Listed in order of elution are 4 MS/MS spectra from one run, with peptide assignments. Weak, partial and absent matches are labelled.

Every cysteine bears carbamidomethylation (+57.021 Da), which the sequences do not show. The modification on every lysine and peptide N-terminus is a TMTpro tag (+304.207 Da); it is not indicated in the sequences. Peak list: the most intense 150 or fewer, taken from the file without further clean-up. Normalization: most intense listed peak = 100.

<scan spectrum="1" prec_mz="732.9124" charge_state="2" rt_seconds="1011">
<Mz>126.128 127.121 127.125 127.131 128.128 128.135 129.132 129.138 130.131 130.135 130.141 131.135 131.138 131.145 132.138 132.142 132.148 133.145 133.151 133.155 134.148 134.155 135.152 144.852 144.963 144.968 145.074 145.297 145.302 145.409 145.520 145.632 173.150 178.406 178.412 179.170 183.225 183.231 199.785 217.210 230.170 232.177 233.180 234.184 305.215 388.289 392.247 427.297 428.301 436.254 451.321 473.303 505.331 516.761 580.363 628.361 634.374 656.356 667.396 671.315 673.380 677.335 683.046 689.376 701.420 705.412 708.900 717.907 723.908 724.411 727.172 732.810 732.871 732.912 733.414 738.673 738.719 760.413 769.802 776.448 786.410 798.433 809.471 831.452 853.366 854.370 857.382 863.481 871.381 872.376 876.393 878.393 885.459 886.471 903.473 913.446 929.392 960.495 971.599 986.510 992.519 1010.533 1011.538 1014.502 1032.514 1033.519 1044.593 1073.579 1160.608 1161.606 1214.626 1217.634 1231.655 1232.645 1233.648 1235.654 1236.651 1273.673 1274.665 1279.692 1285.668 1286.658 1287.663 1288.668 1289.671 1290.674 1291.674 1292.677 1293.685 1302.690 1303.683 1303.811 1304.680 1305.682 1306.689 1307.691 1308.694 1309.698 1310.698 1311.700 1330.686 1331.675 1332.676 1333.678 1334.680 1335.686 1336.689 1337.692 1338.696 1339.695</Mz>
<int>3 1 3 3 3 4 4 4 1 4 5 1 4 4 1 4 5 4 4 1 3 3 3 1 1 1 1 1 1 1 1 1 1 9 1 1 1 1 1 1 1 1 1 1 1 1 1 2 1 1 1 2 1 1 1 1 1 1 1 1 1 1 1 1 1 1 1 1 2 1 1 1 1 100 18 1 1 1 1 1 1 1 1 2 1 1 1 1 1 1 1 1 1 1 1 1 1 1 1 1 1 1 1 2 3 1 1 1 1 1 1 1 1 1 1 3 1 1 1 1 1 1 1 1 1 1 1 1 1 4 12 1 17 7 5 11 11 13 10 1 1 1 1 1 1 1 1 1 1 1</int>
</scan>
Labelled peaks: 126.128: reporter ion | 127.121: reporter ion | 127.125: reporter ion | 127.131: reporter ion | 128.128: reporter ion | 128.135: reporter ion | 129.132: reporter ion | 129.138: reporter ion | 130.131: reporter ion | 130.135: reporter ion | 130.141: reporter ion | 131.135: reporter ion | 131.138: reporter ion | 131.145: reporter ion | 132.138: reporter ion | 132.142: reporter ion | 132.148: reporter ion | 133.145: reporter ion | 133.151: reporter ion | 133.155: reporter ion | 134.148: reporter ion | 134.155: reporter ion | 135.152: reporter ion | 305.215: whole tag | 392.247: b1 | 451.321: y1 | 505.331: b2 | 634.374: b3 | 689.376: y3 | 705.412: b4 | 723.908: precursor-H2O++ | 724.411: precursor-H2O++ iso1 | 732.912: precursor++ | 733.414: precursor++ iso1 | 760.413: y4 | 776.448: b5 | 831.452: y5 | 863.481: b6 | 960.495: y6 | 986.510: a7 | 1014.502: b7 | 1073.579: y7
Best hit: SLEAASEK and a sodium ion in place of a proton (+21.982 Da), position not fixed by the fragments, 40% or something unlisted, 60%

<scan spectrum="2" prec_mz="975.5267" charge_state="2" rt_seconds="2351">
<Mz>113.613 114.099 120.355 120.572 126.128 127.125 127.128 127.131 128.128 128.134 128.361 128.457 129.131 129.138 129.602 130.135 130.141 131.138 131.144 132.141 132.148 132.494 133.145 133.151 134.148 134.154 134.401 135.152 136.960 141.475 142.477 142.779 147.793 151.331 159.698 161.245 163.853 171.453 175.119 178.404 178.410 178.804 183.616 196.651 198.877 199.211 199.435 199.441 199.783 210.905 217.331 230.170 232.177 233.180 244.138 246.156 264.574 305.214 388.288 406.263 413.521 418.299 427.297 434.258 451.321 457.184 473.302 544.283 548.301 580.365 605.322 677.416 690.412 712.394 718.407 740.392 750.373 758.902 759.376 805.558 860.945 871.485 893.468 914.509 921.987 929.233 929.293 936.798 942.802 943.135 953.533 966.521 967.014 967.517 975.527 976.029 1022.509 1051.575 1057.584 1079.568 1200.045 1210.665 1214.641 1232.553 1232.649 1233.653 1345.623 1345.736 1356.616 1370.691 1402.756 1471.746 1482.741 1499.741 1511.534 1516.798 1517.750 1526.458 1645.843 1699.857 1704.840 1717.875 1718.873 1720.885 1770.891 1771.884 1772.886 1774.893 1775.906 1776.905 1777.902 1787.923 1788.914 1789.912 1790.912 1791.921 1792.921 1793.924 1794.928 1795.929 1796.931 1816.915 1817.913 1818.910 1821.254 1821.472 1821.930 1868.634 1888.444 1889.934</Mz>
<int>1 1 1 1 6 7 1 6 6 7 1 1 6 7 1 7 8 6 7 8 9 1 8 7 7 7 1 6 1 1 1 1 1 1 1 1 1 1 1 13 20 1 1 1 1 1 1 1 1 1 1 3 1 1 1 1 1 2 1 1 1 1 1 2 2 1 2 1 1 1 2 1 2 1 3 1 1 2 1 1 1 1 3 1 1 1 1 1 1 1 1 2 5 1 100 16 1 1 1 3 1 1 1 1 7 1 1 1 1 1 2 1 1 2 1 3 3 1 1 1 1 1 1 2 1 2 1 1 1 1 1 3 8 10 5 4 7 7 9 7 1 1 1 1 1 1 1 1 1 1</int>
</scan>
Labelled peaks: 126.128: reporter ion | 127.125: reporter ion | 127.128: reporter ion | 127.131: reporter ion | 128.128: reporter ion | 128.134: reporter ion | 129.131: reporter ion | 129.138: reporter ion | 130.135: reporter ion | 130.141: reporter ion | 131.138: reporter ion | 131.144: reporter ion | 132.141: reporter ion | 132.148: reporter ion | 133.145: reporter ion | 133.151: reporter ion | 134.148: reporter ion | 134.154: reporter ion | 135.152: reporter ion | 305.214: whole tag | 406.263: a1 | 434.258: b1 | 451.321: y1 | 548.301: b2 | 580.365: y2 | 605.322: b3 | 690.412: y3-H2O | 718.407: b4 | 758.902: y10++ | 871.485: y4 | 966.521: precursor-H2O++ | 967.014: precursor-NH3++ | 967.517: precursor-NH3++ iso1 | 975.527: precursor++ | 976.029: precursor++ iso1 | 1022.509: y5 | 1051.575: a7 | 1079.568: b7 | 1214.641: y7-H2O | 1232.649: y7 | 1233.653: y7 iso1 | 1345.736: y8 | 1370.691: b9 | 1402.756: y9 | 1471.746: a10 | 1499.741: b10 | 1516.798: y10
Best hit: ENGLPLEYQEK and a sodium ion in place of a proton (+21.982 Da), position not fixed by the fragments, 90%

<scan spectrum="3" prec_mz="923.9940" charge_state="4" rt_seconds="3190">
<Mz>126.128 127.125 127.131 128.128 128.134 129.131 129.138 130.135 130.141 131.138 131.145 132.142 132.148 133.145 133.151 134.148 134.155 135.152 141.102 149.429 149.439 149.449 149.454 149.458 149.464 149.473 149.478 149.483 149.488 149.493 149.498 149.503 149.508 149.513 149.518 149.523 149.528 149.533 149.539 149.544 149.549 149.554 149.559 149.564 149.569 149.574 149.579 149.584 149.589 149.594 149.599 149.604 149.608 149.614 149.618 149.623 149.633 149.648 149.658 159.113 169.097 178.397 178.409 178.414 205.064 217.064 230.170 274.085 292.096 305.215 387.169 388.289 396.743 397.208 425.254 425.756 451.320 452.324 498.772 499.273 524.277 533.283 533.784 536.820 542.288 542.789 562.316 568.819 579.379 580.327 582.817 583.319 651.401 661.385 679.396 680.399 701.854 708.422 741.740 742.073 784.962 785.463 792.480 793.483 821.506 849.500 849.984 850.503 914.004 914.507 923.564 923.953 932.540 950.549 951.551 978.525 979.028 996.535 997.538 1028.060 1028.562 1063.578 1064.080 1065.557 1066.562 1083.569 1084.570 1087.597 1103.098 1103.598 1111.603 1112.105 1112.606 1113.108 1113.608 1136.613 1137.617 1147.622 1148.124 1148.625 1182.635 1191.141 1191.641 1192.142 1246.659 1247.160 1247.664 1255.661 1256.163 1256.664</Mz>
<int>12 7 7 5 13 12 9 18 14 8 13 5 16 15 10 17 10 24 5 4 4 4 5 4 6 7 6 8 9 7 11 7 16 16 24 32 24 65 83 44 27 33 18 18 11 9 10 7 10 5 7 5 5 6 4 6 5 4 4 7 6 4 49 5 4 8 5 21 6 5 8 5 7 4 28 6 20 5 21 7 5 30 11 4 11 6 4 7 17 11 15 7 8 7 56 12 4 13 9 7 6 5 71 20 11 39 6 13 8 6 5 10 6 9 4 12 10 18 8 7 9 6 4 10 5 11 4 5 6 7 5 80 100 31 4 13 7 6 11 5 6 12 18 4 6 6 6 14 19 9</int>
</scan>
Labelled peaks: 126.128: reporter ion | 127.125: reporter ion | 127.131: reporter ion | 128.128: reporter ion | 128.134: reporter ion | 129.131: reporter ion | 129.138: reporter ion | 130.135: reporter ion | 130.141: reporter ion | 131.138: reporter ion | 131.145: reporter ion | 132.142: reporter ion | 132.148: reporter ion | 133.145: reporter ion | 133.151: reporter ion | 134.148: reporter ion | 134.155: reporter ion | 135.152: reporter ion | 274.085: internal-GM[Oxidation]S-H2O | 292.096: internal-GM[Oxidation]S | 305.215: whole tag | 397.208: internal-PAVE | 451.320: y1 | 452.324: y1 iso1 | 562.316: b3-H2O | 579.379: y2 | 580.327: b3 | 651.401: a4 | 661.385: b4-H2O | 679.396: b4 | 680.399: b4 iso1 | 708.422: y3 | 741.740: y14+++ | 742.073: y14+++ iso1 | 784.962: y8++ | 785.463: y8++ iso1 | 792.480: b5 | 793.483: b5 iso1 | 821.506: y4 | 849.500: b6 | 850.503: b6 iso1 | 914.004: y10++ | 914.507: y10++ iso1 | 932.540: y5-H2O | 950.549: y5 | 951.551: y5 iso1 | 978.525: y11++ | 979.028: y11++ iso1 | 996.535: b7 | 997.538: b7 iso1 | 1028.060: y12++ | 1028.562: y12++ iso1 | 1063.578: y13++ | 1064.080: y13++ iso1 | 1065.557: b8-H2O | 1066.562: b8-H2O iso1 | 1083.569: b8 | 1084.570: b8 iso1 | 1103.098: y14-H2O++ | 1103.598: y14-H2O++ iso1 | 1112.105: y14++ | 1112.606: y14++ iso1 | 1113.108: y14++ iso2 | 1113.608: y14++ iso3 | 1136.613: y7 | 1137.617: y7 iso1 | 1147.622: y15++ | 1148.124: y15++ iso1 | 1148.625: y15++ iso2 | 1182.635: b9 | 1191.141: y16++ | 1191.641: y16++ iso1 | 1192.142: y16++ iso2 | 1246.659: y17-H2O++ | 1247.160: y17-H2O++ iso1 | 1247.664: y17-H2O++ iso2 | 1255.661: y17++ | 1256.163: y17++ iso1 | 1256.664: y17++ iso2
Best hit: TSSVLGM[Oxidation]SVESAPAVEEEKGEELEQK with an M+1 precursor, 99%
Matched intensity: 55%
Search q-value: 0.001

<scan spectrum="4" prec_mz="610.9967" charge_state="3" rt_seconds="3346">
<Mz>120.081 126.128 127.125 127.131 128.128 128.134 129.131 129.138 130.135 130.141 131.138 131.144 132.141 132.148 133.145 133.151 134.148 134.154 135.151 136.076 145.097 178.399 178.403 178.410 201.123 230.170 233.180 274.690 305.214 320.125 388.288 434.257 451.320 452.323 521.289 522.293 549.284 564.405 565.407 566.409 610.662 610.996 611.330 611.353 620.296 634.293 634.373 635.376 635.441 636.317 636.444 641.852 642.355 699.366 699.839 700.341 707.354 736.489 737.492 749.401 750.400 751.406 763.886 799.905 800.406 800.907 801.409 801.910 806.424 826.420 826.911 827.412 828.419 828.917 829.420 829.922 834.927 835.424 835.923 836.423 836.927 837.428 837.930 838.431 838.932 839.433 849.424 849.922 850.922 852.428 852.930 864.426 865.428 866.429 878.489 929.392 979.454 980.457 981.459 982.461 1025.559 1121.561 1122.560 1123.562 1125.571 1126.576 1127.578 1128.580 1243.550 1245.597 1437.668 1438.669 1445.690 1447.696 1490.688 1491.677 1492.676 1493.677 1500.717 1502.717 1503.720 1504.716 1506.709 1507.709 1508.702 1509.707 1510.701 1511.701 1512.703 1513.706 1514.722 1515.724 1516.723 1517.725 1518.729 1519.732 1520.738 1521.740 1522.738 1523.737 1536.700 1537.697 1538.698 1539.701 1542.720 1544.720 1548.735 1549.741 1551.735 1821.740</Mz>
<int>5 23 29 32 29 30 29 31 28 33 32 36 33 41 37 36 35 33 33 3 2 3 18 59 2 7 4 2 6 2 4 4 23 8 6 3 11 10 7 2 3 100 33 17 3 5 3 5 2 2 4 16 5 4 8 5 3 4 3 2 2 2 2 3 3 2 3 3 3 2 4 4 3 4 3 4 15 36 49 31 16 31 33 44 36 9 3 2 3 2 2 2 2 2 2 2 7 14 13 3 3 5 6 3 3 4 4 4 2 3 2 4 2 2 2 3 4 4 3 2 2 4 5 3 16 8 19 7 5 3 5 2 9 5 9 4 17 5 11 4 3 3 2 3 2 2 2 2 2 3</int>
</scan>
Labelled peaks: 120.081: imm F | 126.128: reporter ion | 127.125: reporter ion | 127.131: reporter ion | 128.128: reporter ion | 128.134: reporter ion | 129.131: reporter ion | 129.138: reporter ion | 130.135: reporter ion | 130.141: reporter ion | 131.138: reporter ion | 131.144: reporter ion | 132.141: reporter ion | 132.148: reporter ion | 133.145: reporter ion | 133.151: reporter ion | 134.148: reporter ion | 134.154: reporter ion | 135.151: reporter ion | 136.076: imm Y | 305.214: whole tag | 434.257: b1 | 451.320: y1 | 452.323: y1 iso1 | 521.289: a2 | 522.293: a2 iso1 | 549.284: b2 | 564.405: y2 | 565.407: y2 iso1 | 566.409: y2 iso2 | 610.996: precursor+++ | 611.330: precursor+++ iso1 | 636.317: b3 | 641.852: y8++ | 642.355: y8++ iso1 | 699.366: y9++ | 707.354: b4 | 806.424: b5 | 878.489: y4 | 1025.559: y5
Best hit: EDSAVFYELK and a sodium ion in place of a proton (+21.982 Da), position not fixed by the fragments, 90%

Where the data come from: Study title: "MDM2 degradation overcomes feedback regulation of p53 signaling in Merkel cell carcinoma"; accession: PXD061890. The specimen is from Homo sapiens. Cells lysed in 8 M urea/EPPS, reduced (TCEP), alkylated (iodoacetamide), methanol-chloroform precipitated, trypsin digested, TMT labelled and fractionated; analysed on Orbitrap Fusion Lumos. Proteins were digested with trypsin. Tandem mass spectra were obtained on Orbitrap Fusion Lumos by means of HCD fragmentation.